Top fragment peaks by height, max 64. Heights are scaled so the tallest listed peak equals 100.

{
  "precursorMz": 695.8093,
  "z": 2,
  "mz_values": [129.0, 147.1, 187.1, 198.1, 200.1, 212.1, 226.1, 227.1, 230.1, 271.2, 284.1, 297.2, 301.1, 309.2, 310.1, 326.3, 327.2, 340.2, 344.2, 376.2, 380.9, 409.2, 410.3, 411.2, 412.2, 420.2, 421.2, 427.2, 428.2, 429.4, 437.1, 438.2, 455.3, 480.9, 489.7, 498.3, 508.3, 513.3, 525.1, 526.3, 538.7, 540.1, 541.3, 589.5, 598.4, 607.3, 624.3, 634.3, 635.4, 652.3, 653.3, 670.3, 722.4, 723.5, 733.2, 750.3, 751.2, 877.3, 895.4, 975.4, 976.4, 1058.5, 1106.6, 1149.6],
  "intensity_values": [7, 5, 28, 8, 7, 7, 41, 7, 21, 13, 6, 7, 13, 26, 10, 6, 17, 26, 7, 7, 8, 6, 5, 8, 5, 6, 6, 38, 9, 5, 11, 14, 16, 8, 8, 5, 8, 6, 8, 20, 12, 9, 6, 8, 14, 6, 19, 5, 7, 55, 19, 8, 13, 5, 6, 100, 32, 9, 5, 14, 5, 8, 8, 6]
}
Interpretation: RNS[+79.9663]SPQPQTQAP
Certainty: 90%
Competing matches: RNSS[+79.9663]PQPQTQAP (5%)
The peaks do not settle the modification site.
Mods: phosphorylation on S3; Theoretical neutral mass: 1389.6038 Da; Precursor error: +0.2 ppm; Share of listed intensity explained: 57%; Protein: Purkinje cell protein 2 (Pcp2, P12660); Residues: 109-120; Species: Mus musculus; Precursor neutral mass: 1389.604 Da; Order taken from the database: R1-N2, P5-Q6, P7-Q8, T9-Q10, A11-P12
Identified fragments (first sequence): 129.0: a1; 187.1: y2; 271.2: b2; 297.2: y3-H2O; 340.2: b3-H3PO4; 420.2: b3-H2O; 421.2: b3-NH3; 427.2: b4-H3PO4; 428.2: b4-H3PO4 iso1; 438.2: b3; 489.7: b9-H3PO4++; 508.3: b4-NH3; 525.1: b4; 526.3: y5-H2O; 589.5: b11-H3PO4++; 624.3: y6-NH3; 652.3: b6-H3PO4; 653.3: b6-H3PO4 iso1; 733.2: b6-NH3; 750.3: b6; 751.2: b6 iso1; 877.3: b8-H3PO4; 975.4: b8; 976.4: b8 iso1; 1058.5: b9-H2O; 1106.6: b10-H3PO4

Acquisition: Organism of origin: Mus musculus. Instrument = Orbitrap Fusion Lumos. MS2 resolution: low (0.5 m/z tolerance).